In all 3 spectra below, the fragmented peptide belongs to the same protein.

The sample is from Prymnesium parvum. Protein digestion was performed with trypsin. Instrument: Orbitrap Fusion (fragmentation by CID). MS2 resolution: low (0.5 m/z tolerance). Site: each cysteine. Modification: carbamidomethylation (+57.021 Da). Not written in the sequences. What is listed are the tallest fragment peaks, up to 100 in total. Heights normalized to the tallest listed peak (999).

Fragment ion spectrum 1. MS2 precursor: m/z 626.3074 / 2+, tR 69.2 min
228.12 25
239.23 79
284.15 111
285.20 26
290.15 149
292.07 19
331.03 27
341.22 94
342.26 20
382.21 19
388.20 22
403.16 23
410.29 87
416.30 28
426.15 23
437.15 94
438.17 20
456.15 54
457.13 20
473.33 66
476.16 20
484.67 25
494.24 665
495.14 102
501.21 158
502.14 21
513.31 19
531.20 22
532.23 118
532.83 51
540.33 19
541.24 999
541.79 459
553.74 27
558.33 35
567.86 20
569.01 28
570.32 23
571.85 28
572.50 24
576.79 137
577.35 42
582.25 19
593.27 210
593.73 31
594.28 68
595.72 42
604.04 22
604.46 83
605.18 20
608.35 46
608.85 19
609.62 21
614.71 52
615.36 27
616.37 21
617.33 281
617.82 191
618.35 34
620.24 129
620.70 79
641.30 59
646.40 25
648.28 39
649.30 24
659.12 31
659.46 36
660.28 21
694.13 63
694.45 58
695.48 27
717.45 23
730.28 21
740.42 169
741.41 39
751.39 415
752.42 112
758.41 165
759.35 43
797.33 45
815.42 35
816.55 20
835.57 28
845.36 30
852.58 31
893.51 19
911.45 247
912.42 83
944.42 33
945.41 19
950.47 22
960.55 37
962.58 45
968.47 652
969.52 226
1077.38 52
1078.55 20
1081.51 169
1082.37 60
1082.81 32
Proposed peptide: VALGCGTVGFDR
Posterior probability: 99%
Explained peaks: 284.15 b3, 290.15 y2, 341.22 b4, 437.15 y3, 438.17 y3 iso1, 473.33 a5, 494.24 y4, 495.14 y4 iso1, 501.21 b5, 502.14 b5 iso1, 532.23 y10-H2O^2, 540.33 b6-H2O, 541.24 y10^2, 558.33 b6, 576.79 y11^2, 593.27 y5, 617.33 prec-H2O^2, 641.30 b7-H2O, 659.46 b7, 694.45 y6, 695.48 y6 iso1, 740.42 b8-H2O, 741.41 b8-H2O iso1, 751.39 y7, 752.42 y7 iso1, 758.41 b8, 759.35 b8 iso1, 797.33 b9-H2O, 815.42 b9, 816.55 b9 iso1, 911.45 y8, 912.42 y8 iso1, 944.42 b10-H2O, 950.47 y9-H2O, 962.58 b10, 968.47 y9, 969.52 y9 iso1, 1081.51 y10, 1082.37 y10 iso1

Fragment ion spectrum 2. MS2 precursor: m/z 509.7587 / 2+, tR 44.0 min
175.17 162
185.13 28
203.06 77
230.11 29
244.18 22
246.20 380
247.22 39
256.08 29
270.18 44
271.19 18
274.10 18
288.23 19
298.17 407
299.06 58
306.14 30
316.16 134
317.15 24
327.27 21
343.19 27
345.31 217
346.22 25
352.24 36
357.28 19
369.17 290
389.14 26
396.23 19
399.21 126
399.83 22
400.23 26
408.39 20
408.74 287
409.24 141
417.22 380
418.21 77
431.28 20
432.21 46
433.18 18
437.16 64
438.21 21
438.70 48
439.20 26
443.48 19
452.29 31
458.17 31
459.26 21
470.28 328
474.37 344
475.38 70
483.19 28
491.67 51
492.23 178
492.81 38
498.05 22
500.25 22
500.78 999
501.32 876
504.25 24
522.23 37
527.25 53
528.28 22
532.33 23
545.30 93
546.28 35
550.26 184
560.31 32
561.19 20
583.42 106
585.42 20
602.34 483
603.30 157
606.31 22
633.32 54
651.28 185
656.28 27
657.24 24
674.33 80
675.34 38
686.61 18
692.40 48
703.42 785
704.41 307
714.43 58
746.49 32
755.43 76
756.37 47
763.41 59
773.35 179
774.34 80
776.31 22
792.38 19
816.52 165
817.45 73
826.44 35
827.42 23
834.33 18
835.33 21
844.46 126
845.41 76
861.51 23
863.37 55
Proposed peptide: DSLTQEVAR
Posterior probability: 99%
Explained peaks: 175.17 y1, 185.13 b2-H2O, 203.06 b2, 246.20 y2, 288.23 a3, 298.17 b3-H2O, 316.16 b3, 327.27 y3-H2O, 345.31 y3, 399.21 b4-H2O, 408.74 y7^2, 417.22 b4, 418.21 b4 iso1, 474.37 y4, 475.38 y4 iso1, 500.78 prec-H2O^2, 527.25 b5-H2O, 545.30 b5, 546.28 b5 iso1, 602.34 y5, 603.30 y5 iso1, 656.28 b6-H2O, 674.33 b6, 675.34 b6 iso1, 703.42 y6, 704.41 y6 iso1, 755.43 b7-H2O, 773.35 b7, 774.34 b7 iso1, 816.52 y7, 817.45 y7 iso1, 826.44 b8-H2O, 844.46 b8, 845.41 b8 iso1

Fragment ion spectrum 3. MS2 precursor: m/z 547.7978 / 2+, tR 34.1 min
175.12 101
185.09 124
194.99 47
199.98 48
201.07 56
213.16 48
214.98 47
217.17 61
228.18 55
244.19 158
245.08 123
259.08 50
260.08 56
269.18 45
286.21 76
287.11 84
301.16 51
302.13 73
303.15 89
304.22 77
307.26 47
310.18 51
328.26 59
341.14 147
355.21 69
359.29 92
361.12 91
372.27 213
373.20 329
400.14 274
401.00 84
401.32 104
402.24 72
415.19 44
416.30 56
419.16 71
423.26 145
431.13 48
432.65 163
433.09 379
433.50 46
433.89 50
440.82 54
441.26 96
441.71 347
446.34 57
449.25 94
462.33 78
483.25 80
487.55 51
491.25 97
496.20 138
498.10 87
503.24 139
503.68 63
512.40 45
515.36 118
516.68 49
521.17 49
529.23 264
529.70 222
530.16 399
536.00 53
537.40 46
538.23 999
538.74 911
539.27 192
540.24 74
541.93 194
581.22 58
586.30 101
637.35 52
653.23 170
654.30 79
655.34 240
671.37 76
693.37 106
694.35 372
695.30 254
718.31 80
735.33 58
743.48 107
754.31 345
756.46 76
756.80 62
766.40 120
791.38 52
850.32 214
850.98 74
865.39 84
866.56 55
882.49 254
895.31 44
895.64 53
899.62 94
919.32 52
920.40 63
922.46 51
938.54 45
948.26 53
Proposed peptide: LVQVDVHER
Posterior probability: 99%
Explained peaks: 175.12 y1, 185.09 a2, 213.16 b2, 286.21 y2-H2O, 287.11 y2-NH3, 341.14 b3, 423.26 b4-NH3 or y3-H2O, 441.26 y3, 441.71 y7^2, 491.25 y8^2, 537.40 b5-H2O, 538.74 prec-H2O^2, 655.34 y5, 754.31 y6, 791.38 b7, 865.39 y7-NH3, 866.56 y7-NH3 iso1, 882.49 y7, 920.40 b8

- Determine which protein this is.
  Acyl-coenzyme A dehydrogenase (AB1Y20_016890, A0AB34I9C9).

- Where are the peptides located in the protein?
  VALGCGTVGFDR (52-63), DSLTQEVAR (663-671), LVQVDVHER (745-753).

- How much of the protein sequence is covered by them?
  Covered: 30 of 793 residues = 4%.